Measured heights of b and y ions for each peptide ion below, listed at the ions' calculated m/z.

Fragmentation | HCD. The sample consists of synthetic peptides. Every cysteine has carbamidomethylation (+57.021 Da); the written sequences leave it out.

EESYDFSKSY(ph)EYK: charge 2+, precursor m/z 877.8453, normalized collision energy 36
Mz=147.113 relInt=569 ion=y1
Mz=259.092 relInt=509 ion=b2
Mz=310.176 relInt=799 ion=y2
Mz=346.124 relInt=270 ion=b3
Mz=439.219 relInt=130 ion=y3
Mz=449.191 relInt=40 ion=y6^2
Mz=492.707 relInt=90 ion=y7^2
Mz=566.242 relInt=220 ion=y8^2
Mz=623.755 relInt=160 ion=y9^2
Mz=624.215 relInt=50 ion=b5
Mz=682.248 relInt=410 ion=y4
Mz=705.287 relInt=130 ion=y10^2
Mz=748.803 relInt=140 ion=y11^2
Mz=769.280 relInt=999 ion=y5
Mz=897.375 relInt=400 ion=y6
Mz=984.407 relInt=809 ion=y7
Mz=1131.476 relInt=559 ion=y8
Mz=1246.503 relInt=440 ion=y9
Mz=1409.566 relInt=60 ion=y10
Mz=1496.598 relInt=90 ion=y11

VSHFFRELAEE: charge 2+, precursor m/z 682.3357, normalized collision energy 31
Mz=148.060 relInt=330 ion=y1
Mz=187.108 relInt=50 ion=b2
Mz=277.103 relInt=90 ion=y2
Mz=324.167 relInt=340 ion=b3
Mz=348.140 relInt=70 ion=y3
Mz=452.227 relInt=120 ion=b7^2
Mz=471.235 relInt=90 ion=b4
Mz=508.769 relInt=190 ion=b8^2
Mz=544.288 relInt=290 ion=b9^2
Mz=589.285 relInt=999 ion=y9^2
Mz=608.809 relInt=360 ion=b10^2
Mz=618.303 relInt=50 ion=b5
Mz=632.801 relInt=320 ion=y10^2
Mz=746.368 relInt=150 ion=y6
Mz=774.405 relInt=30 ion=b6
Mz=893.436 relInt=509 ion=y7
Mz=903.447 relInt=60 ion=b7
Mz=1016.531 relInt=120 ion=b8
Mz=1040.505 relInt=699 ion=y8
Mz=1087.568 relInt=150 ion=b9
Mz=1177.564 relInt=110 ion=y9
Mz=1216.611 relInt=80 ion=b10
Mz=1264.596 relInt=50 ion=y10

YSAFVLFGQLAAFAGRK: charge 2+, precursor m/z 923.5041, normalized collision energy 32
Mz=147.113 relInt=240 ion=y1
Mz=322.140 relInt=210 ion=b3
Mz=360.235 relInt=130 ion=y3
Mz=431.272 relInt=180 ion=y4
Mz=469.208 relInt=190 ion=b4
Mz=568.277 relInt=130 ion=b5
Mz=578.341 relInt=100 ion=y5
Mz=583.327 relInt=140 ion=y11^2
Mz=639.870 relInt=100 ion=y12^2
Mz=649.378 relInt=210 ion=y6
Mz=681.361 relInt=90 ion=b6
Mz=689.404 relInt=100 ion=y13^2
Mz=720.415 relInt=240 ion=y7
Mz=833.499 relInt=170 ion=y8
Mz=961.558 relInt=230 ion=y9
Mz=1018.579 relInt=999 ion=y10
Mz=1165.648 relInt=869 ion=y11
Mz=1278.732 relInt=739 ion=y12
Mz=1377.800 relInt=330 ion=y13

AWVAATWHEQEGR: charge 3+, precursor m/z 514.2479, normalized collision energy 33
Mz=175.119 relInt=60 ion=y1
Mz=232.140 relInt=210 ion=y2
Mz=258.124 relInt=999 ion=b2
Mz=357.192 relInt=90 ion=b3
Mz=361.183 relInt=60 ion=y3
Mz=378.175 relInt=420 ion=y6^2
Mz=471.215 relInt=330 ion=y7^2
Mz=489.242 relInt=210 ion=y4
Mz=521.739 relInt=320 ion=y8^2
Mz=557.257 relInt=410 ion=y9^2
Mz=592.776 relInt=729 ion=y10^2
Mz=618.284 relInt=519 ion=y5
Mz=642.310 relInt=619 ion=y11^2
Mz=755.343 relInt=889 ion=y6
Mz=786.393 relInt=220 ion=b7
Mz=941.422 relInt=340 ion=y7
Mz=1042.470 relInt=170 ion=y8
Mz=1052.495 relInt=20 ion=b9
Mz=1113.507 relInt=130 ion=y9
Mz=1184.544 relInt=50 ion=y10

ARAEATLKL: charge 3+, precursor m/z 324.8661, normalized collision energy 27
Mz=132.102 relInt=70 ion=y1
Mz=187.144 relInt=100 ion=y3^2
Mz=214.616 relInt=100 ion=b4^2
Mz=228.146 relInt=300 ion=b2
Mz=237.668 relInt=70 ion=y4^2
Mz=260.197 relInt=629 ion=y2
Mz=273.186 relInt=10 ion=y5^2
Mz=299.183 relInt=330 ion=b3
Mz=300.659 relInt=20 ion=b6^2
Mz=373.281 relInt=340 ion=y3
Mz=421.248 relInt=130 ion=b8^2
Mz=428.225 relInt=999 ion=b4
Mz=451.277 relInt=20 ion=y8^2
Mz=474.329 relInt=260 ion=y4
Mz=499.262 relInt=420 ion=b5
Mz=545.366 relInt=80 ion=y5
Mz=600.310 relInt=50 ion=b6
Mz=713.394 relInt=20 ion=b7